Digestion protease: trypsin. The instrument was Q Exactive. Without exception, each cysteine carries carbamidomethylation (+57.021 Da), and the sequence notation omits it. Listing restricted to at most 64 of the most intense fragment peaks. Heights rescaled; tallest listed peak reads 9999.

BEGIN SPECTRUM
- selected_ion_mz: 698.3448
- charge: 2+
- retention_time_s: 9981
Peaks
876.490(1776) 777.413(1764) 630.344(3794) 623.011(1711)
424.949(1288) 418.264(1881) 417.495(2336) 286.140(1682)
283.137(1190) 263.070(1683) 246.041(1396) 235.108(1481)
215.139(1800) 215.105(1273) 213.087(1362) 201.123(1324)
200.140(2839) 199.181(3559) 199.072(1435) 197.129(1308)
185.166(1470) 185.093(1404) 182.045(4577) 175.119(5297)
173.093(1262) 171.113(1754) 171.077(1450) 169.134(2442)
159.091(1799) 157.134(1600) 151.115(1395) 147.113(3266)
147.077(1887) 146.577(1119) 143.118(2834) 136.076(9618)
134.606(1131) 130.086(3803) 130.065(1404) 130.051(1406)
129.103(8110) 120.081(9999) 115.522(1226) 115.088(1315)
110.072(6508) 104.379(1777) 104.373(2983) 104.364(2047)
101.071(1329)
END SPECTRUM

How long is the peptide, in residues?
It contains 13 residues.

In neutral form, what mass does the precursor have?
Result 1394.675 Da; calc: (m/z − 1.00728) × 2.

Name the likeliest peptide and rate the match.
* DM[Oxidation]GTVVFPDASLK (prob. 0.99)

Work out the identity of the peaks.
147.113 y(1); 418.264 y(4); 630.344 y(6); 777.413 y(7); 876.490 y(8); 263.070 b(2); 129.103 y(1)-H2O; 130.086 y(1)-NH3; 199.072 b(2)-CH4SO; 120.081 immonium F

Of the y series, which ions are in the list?
y1, y4, y6, y7 and y8.

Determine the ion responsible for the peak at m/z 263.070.
m/z 263.070: b(2), the first 2 residues (DM), charge 1+.

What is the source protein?
Cytidylate kinase (cmk, Q9RND6), residues 133 to 145.

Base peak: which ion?
m/z 120.081 is assigned as immonium F, that is, the immonium ion of phenylalanine.